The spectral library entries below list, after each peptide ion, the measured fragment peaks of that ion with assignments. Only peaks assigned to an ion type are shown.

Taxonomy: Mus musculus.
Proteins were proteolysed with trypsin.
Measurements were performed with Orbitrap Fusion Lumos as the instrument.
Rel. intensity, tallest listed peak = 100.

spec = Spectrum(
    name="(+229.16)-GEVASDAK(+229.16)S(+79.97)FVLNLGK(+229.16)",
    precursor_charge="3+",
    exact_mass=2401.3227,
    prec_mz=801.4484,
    mz_values=np.array([120.081, 230.170, 376.276, 416.234, 433.297, 515.302, 546.381, 586.340, 608.850, 643.360, 660.424, 716.895, 758.984, 766.430, 768.789, 773.508, 788.399, 822.971, 860.012, 872.577, 879.992, 895.531, 936.536, 945.066, 1019.644, 1088.666]),
    intensity_values=np.array([2, 13, 5, 4, 5, 4, 3, 2, 4, 6, 4, 4, 10, 6, 100, 6, 10, 2, 2, 2, 5, 2, 2, 1, 3, 2]),
    label=["imm. F", "whole tag", "y1", "b2", "y2", "b3", "y3", "b4", "b8++", "b9-H3PO4++", "y4", "b10-H3PO4++", "y10-H3PO4++", "b11-H3PO4++", "parent-H3PO4+++", "y5", "b6", "b12-H3PO4++", "y12-H3PO4++", "y6", "b13-H3PO4++", "y13-H3PO4++", "b14-H3PO4++", "y14-H3PO4++", "y7", "y8-H3PO4"]
)
Match confidence: almost certain, 99%

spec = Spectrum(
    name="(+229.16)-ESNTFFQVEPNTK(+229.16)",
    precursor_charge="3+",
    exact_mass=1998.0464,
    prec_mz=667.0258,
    mz_values=np.array([101.071, 102.055, 120.081, 212.103, 230.170, 276.134, 335.708, 336.200, 344.713, 359.213, 376.276, 477.323, 510.234, 560.288, 574.340, 591.367, 633.340, 643.325, 661.335, 671.393, 688.419, 780.409, 790.393, 799.449, 808.403, 817.461, 916.530, 927.475, 955.472, 1055.533, 1083.530, 1182.599, 1311.639]),
    intensity_values=np.array([6, 5, 61, 6, 30, 17, 4, 7, 15, 5, 46, 19, 7, 8, 6, 19, 7, 14, 48, 5, 100, 11, 8, 10, 80, 18, 7, 7, 32, 5, 30, 6, 5]),
    label=["imm. Q", "imm. E", "imm. F", "internal PN", "whole tag", "internal FQ", "y4-H2O++", "y4-NH3++", "y4++", "b1", "y1", "y2", "internal NTFF", "b3", "y3-NH3", "y3", "a4", "b4-H2O", "b4", "y4-NH3", "y4", "a5", "b5-H2O", "y5-H2O", "b5", "y5", "y6", "a6", "b6", "a7", "b7", "b8", "b9"]
)
Match confidence: almost certain, 99%

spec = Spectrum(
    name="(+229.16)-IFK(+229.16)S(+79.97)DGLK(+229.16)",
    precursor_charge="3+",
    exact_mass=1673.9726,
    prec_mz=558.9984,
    mz_values=np.array([230.170, 315.259, 343.254, 376.276, 424.294, 458.801, 490.322, 516.318, 526.339, 544.348, 546.381, 552.995, 565.307, 617.882, 661.408, 730.430]),
    intensity_values=np.array([15, 3, 4, 4, 2, 5, 2, 12, 100, 1, 12, 2, 2, 6, 2, 2]),
    label=["whole tag", "a1", "b1", "y1", "b3++", "b4-H3PO4++", "b2", "b5-H3PO4++", "parent-H3PO4+++", "y6-H3PO4++", "y3", "parent-H2O+++", "b5++", "y7-H3PO4++", "y4", "y5-H3PO4"]
)
Match confidence: almost certain, 99%

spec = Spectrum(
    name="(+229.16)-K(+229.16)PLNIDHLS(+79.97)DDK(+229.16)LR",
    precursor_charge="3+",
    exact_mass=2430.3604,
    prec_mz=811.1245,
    mz_values=np.array([175.119, 230.170, 323.234, 380.747, 456.308, 570.362, 587.428, 597.842, 645.462, 760.486, 778.467, 944.535, 1139.715, 1194.682]),
    intensity_values=np.array([44, 100, 46, 24, 18, 48, 66, 87, 18, 28, 85, 26, 67, 19]),
    label=["y1", "whole tag", "y3++", "y4++", "b4++", "b6++", "b1", "y8-H3PO4++", "y3", "y4", "parent-H3PO4+++", "y6-H3PO4", "b6", "y8-H3PO4"]
)
Match confidence: almost certain, 99%